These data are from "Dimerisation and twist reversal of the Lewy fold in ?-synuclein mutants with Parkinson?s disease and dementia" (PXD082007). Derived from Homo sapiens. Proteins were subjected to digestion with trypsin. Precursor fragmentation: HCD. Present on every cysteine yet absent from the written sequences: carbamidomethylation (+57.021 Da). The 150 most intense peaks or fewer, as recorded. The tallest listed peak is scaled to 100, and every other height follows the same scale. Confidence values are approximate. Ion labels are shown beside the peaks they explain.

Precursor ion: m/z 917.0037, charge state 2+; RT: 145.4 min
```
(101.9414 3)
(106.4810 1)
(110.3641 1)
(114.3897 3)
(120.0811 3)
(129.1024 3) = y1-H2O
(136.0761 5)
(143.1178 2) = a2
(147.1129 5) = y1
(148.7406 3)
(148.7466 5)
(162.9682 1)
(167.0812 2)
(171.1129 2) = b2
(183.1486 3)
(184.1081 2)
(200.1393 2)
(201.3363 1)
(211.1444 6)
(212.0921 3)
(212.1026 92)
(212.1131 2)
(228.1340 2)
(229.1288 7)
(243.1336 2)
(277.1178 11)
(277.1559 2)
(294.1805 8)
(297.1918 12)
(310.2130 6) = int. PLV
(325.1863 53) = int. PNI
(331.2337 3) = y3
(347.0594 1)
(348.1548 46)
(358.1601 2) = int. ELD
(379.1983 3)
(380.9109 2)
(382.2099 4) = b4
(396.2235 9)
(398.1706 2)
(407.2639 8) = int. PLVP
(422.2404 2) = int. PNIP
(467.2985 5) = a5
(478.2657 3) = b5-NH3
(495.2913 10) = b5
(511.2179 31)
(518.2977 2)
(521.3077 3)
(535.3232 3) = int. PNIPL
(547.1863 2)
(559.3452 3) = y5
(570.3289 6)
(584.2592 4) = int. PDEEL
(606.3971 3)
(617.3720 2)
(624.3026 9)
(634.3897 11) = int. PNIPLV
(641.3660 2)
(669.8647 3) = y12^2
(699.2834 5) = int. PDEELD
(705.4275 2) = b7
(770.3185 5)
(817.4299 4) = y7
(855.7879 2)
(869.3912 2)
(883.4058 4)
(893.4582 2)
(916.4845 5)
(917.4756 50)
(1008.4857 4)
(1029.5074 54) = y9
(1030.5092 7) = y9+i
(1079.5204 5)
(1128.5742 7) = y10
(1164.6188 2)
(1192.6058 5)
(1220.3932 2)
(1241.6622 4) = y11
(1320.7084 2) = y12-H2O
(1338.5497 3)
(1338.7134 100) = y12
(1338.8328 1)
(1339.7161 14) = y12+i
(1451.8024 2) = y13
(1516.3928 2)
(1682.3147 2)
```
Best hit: AVPNIPLVPDEELDALK
Reliability: 99%
Precursor mass error: -0.2 ppm
Bonds covered: 10 of 16
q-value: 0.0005
Protein: Breakpoint cluster region protein (BCR, P11274)
Protein's organism: Homo sapiens
Order not shown by the fragments: A1-V2, P3-N4, P9-D10, L13-D14, A15-L16